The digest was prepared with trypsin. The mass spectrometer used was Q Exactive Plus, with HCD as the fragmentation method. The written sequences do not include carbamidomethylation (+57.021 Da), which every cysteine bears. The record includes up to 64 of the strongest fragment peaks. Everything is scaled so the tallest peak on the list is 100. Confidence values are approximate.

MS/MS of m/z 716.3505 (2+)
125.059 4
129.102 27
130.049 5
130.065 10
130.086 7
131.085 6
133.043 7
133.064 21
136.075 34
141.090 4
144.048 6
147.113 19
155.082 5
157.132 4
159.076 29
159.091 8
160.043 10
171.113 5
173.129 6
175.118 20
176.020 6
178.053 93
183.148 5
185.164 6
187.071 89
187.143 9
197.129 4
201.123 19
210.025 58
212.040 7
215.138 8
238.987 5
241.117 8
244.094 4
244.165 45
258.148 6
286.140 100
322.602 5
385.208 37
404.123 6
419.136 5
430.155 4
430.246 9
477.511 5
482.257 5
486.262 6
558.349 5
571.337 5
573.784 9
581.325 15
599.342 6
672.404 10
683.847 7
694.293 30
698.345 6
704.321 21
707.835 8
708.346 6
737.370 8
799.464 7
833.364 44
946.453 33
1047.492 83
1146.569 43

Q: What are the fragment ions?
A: {"y1 +K": 147.113, "y2 +P": 244.165, "y3 +W": 430.246, "y5 +NC": 704.321, "y6 +E": 833.364, "y7 +L": 946.453, "y8 +T": 1047.492, "y9 +V": 1146.569, "y9²⁺": 573.784, "b2 +DA": 187.071, "b3 +V": 286.140, "b4 +V": 385.208, "b5 +T": 486.262, "b6 +L": 599.342, "y1-H2O": 129.102, "y1-NH3": 130.086, "b6-H2O": 581.325, "a2": 159.076, "a3": 258.148, "p-NH3²⁺": 707.835, "AV internal": 171.113, "VT-CO internal": 173.129, "TL-CO internal": 187.143, "TL-H2O internal": 197.129, "VT internal": 201.123, "TL internal": 215.138, "EN internal": 244.094, "ENC internal": 404.123, "immonium C(cam)": 133.043, "immonium W": 159.091}

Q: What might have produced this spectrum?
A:
#1 DAVVTLENCWPK 0.99

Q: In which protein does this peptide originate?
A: Nuclear pore complex protein Nup98-Nup96 (nup98, Q54EQ8), residues 1104 to 1115.

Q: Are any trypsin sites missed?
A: Missed sites: 0.

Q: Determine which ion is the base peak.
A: At m/z 286.140: b3, corresponding to the first 3 residues (DAV), charge 1+.